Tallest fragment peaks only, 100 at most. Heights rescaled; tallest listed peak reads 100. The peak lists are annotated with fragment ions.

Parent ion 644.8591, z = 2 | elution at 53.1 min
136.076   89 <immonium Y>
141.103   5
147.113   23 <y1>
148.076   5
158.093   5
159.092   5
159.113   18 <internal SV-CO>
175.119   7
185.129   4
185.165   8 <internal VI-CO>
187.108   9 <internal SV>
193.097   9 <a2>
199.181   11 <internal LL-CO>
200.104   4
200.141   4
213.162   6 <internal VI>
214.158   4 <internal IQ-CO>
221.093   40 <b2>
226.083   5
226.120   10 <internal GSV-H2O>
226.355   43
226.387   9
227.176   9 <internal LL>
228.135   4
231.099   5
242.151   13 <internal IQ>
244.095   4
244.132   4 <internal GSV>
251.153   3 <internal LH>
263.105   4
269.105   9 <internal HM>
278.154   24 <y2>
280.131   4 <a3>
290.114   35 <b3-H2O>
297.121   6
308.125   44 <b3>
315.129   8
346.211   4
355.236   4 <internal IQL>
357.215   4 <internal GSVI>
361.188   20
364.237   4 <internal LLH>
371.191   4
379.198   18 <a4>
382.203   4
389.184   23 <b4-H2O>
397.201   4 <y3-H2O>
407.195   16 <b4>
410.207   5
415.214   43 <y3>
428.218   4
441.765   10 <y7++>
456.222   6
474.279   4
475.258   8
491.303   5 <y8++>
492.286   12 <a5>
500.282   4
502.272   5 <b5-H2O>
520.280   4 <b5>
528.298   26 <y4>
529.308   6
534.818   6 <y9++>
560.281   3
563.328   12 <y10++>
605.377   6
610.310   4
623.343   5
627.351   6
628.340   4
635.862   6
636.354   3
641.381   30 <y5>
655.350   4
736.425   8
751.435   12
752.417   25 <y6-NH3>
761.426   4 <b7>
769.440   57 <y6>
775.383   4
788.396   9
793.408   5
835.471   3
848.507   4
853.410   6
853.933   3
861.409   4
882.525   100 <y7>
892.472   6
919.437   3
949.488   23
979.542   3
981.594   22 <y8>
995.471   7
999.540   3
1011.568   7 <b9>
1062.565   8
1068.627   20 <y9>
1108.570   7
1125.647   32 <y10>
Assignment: YGSVIQLLHMK (confidence 99%)
Theoretical neutral mass: 1287.7009 Da
Cleavages seen: 10 of 10
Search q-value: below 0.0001
Source protein: Inositol 1,4,5-trisphosphate-gated calcium channel ITPR3 (ITPR3, Q14573)
Location: 118-128
Residues the ladder does not order: none

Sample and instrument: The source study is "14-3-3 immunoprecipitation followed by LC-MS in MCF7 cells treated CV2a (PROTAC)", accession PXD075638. Biological source: Homo sapiens. Pan-14-3-3 antibody immunoprecipitation from 1 mg lysate on protein A/G magnetic beads, on-bead trypsin digestion, C18 desalting; nanoLC C18 50 cm, 68 min gradient, Orbitrap Exploris 480, DDA HCD positive mode. Sample conditions: strain: MCF7; material: cells; extract: pan-14-3-3 immunoprecipitation. Cleavage enzyme: trypsin. Instrument = Orbitrap Exploris 480; fragmentation = HCD.